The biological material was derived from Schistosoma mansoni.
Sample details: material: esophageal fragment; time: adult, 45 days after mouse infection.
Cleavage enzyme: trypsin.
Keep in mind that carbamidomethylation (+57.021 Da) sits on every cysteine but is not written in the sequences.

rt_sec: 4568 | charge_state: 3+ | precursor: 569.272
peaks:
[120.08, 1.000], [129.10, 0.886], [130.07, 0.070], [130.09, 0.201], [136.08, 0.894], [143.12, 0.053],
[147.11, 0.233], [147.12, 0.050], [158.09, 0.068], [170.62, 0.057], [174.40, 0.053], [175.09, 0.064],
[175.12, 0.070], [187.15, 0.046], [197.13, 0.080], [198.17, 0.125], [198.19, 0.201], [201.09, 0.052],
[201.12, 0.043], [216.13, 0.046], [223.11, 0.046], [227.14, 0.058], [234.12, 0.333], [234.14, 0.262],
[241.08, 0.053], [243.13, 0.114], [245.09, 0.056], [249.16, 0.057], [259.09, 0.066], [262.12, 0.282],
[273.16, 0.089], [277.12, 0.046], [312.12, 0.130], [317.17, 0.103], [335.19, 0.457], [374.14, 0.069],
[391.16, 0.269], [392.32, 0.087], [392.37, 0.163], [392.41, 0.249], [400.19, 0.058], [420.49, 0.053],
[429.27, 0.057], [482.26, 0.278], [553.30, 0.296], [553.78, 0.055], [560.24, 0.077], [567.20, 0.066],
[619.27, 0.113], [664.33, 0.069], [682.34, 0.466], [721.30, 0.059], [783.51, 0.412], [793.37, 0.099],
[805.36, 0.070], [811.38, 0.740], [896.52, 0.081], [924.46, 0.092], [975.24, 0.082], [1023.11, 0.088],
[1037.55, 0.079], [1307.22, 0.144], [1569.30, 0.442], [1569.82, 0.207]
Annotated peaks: 147.11: y_1; 234.14: y_2; 335.19: y_3; 482.26: y_4; 553.30: y_5; 682.34: y_6; 811.38: y_7; 924.46: y_8; 262.12: b_2; 391.16: b_3; 619.27: b_5; 129.10: y_1-H2O; 130.09: y_1-NH3; 216.13: y_2-H2O; 664.33: y_6-H2O; 793.37: y_7-H2O; 245.09: b_2-NH3; 374.14: b_3-NH3; 234.12: a_2; 201.09: internal EA; 241.08: internal EE-H2O; 243.13: internal EL; 259.09: internal EE; 277.12: internal FE; 120.08: immonium F; 136.08: immonium Y
Potential peptides:
1) NFELDYLEEAFTSK 0.99
Modified residues: none; Chemical formula: C78H112N16O27; Intensity explained: 65%; Bond coverage: 11 of 13; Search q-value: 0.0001; Protein: dolichyl-diphosphooligosaccharide--protein glycotransferase (G4LZ93); Species: Schistosoma mansoni; Neutral mass: 1704.794 Da; Residues the ladder does not order: N1-F2, L4-D5